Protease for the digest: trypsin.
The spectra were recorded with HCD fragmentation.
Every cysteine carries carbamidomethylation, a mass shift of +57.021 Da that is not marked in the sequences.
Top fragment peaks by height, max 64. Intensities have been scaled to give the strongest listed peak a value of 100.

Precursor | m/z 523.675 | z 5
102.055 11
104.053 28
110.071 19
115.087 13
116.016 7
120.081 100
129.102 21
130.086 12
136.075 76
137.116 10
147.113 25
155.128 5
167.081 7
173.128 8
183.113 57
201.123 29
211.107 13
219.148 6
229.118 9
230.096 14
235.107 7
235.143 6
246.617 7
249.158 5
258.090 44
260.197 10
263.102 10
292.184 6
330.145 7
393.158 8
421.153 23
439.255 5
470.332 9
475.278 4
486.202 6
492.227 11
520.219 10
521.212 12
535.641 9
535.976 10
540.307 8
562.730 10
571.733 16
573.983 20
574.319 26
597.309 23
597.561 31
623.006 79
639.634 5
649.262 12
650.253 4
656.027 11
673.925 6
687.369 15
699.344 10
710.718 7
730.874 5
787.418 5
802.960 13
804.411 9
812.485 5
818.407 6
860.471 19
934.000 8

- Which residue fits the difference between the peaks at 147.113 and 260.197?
  A gap of 113.084 fits leucine or isoleucine (L/I), residue mass 113.084.

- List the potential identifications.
  EVPCYVFDEELRKHDLNPLIK
Match probability: 0.99

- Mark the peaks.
  y(1) = 147.113, y(2) = 260.197, y(4) = 470.332, y(7) = 812.485, y(8)++ = 475.278, y(13)++ = 802.960, y(13)+++ = 535.641, y(14)++ = 860.471, y(14)+++ = 573.983, y(15)++ = 934.000, y(15)+++ = 623.006, y(16)+++ = 656.027, b(2) = 229.118, b(4) = 486.202, b(5) = 649.262, y(1)-H2O = 129.102, y(1)-NH3 = 130.086, b(2)-H2O = 211.107, a(1) = 102.055, a(2) = 201.123, PC-CO internal = 230.096, FD-CO internal = 235.107, PC internal = 258.090, FD internal = 263.102, PCY internal = 421.153, VPCY internal = 520.219, imm H = 110.071, imm F = 120.081, imm Y = 136.075, y(13)+++ 13C = 535.976, y(14)+++ 13C = 574.319

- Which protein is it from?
  Cation-independent mannose-6-phosphate receptor (IGF2R, P11717), residues 171 to 191.

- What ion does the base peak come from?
  m/z 120.081 represents imm F, namely the immonium ion of phenylalanine.